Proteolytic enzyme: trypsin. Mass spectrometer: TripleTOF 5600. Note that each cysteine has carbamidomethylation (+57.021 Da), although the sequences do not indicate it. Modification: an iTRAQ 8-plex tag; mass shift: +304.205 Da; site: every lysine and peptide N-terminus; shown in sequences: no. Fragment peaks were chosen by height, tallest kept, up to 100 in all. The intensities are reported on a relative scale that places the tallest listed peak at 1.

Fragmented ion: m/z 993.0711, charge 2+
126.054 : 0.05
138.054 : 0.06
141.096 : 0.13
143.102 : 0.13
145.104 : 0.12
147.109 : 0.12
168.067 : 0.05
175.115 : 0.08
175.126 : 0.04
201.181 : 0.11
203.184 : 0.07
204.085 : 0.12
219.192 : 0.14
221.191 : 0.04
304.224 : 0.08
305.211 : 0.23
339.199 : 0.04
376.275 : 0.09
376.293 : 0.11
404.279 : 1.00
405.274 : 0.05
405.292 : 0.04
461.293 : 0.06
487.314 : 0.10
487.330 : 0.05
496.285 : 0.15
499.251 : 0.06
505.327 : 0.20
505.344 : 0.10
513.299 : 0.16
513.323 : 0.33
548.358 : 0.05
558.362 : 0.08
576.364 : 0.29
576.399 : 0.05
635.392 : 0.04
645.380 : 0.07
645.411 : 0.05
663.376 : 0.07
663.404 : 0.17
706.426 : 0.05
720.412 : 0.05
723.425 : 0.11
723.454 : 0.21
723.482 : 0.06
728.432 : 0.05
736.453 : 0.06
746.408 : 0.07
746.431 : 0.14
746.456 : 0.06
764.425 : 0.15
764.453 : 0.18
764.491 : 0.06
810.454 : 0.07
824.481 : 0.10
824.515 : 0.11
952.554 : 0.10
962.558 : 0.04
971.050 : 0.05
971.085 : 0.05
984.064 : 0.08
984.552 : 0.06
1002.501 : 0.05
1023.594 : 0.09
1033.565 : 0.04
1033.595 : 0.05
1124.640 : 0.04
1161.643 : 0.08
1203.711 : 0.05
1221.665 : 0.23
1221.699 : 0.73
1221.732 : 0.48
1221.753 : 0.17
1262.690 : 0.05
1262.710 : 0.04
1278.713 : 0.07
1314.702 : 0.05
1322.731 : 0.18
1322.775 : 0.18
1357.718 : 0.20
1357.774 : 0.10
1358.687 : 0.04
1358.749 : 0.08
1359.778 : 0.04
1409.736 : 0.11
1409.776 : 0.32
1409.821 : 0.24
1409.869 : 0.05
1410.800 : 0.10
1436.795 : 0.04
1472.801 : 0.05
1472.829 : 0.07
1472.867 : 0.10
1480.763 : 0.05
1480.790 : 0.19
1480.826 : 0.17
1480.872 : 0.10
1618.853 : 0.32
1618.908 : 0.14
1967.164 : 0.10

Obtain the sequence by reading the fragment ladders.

The precursor has m/z 993.0711 and charge 2+, which gives a neutral mass of 1984.128 Da.

y series (read from the C-terminus; start 19.018, water plus a proton):
y ion 513.323: +494.305 = unidentified residues
y ion 723.454: +210.131 = possibly L/I + P (order not shown)
y ion 824.515: +101.061 = T
y ion 952.554: +128.039 = Q
y ion 1023.594: +71.040 = A
y ion 1124.640: +101.046 = T
y ion 1221.699: +97.059 = P
y ion 1322.731: +101.032 = T
y ion 1409.776: +87.045 = S
y ion 1480.826: +71.050 = A
The whole peptide (MH+) lies 504.31 above the last y ion, matching possibly L/I + S, or T + V, after taking off the terminal +304.21 (order not shown)

The b-ion series, read from the N-terminus, with a start of 1.007 (one proton):
b1 404.279: +403.272 = V with the terminal +304.21
b2 505.327: +101.048 = T
b3 576.364: +71.037 = A
b4 663.404: +87.040 = S
b5 764.453: +101.049 = T
b7 962.558: +198.105 = possibly P + T (order not shown)
b8 1033.595: +71.037 = A
b9 1161.643: +128.048 = Q
b10 1262.690: +101.047 = T
b12 1472.829: +210.139 = possibly L/I + P (order not shown)
MH+ - H2O - last b ion: 494.30 = unidentified residues

The steps fix VTASTPTAQT[gap 210.139][gap 494.305], where a mass stands for residues that they leave open.

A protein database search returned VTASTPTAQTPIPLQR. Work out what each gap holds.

PI weighs 210.137, for the gap of 210.139.
PLQR weighs 494.297, for the gap of 494.305.
Whole peptide: calculated 1984.126 Da, measured 1984.128.

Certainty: 99%
Peak annotations: 305.211: whole tag; 376.293: a1; 404.279: b1; 487.314: b2-H2O; 496.285: y4-NH3; 499.251: internal PTAQT; 505.327: b2; 513.323: y4; 558.362: b3-H2O; 576.364: b3; 645.380: b4-H2O; 663.404: b4; 706.426: y6-NH3; 723.454: y6; 736.453: a5; 746.431: b5-H2O; 764.453: b5; 824.515: y7; 952.554: y8; 962.558: b7; 984.064: parent-H2O++; 984.552: parent-NH3++; 1023.594: y9; 1033.595: b8; 1124.640: y10; 1161.643: b9; 1221.699: y11; 1262.690: b10; 1322.731: y12; 1409.776: y13; 1472.829: b12; 1480.826: y14